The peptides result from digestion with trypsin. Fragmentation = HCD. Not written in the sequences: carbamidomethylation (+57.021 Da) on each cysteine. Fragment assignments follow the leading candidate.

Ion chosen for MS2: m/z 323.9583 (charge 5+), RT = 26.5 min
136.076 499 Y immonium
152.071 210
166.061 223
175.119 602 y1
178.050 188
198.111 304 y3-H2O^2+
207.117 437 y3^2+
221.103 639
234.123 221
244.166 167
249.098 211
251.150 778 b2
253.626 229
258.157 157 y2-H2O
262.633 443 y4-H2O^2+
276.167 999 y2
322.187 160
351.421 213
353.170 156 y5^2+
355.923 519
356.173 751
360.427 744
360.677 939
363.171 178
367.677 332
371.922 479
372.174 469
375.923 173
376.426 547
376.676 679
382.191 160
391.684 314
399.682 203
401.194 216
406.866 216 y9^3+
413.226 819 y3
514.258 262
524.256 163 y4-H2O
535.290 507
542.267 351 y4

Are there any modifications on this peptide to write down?
Yes, record oxidation on M3.

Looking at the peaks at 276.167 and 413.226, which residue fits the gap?
Gap 137.059: histidine (H), residue mass 137.059.

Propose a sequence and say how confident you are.
- LHM(ox)LREDYEHTR	very high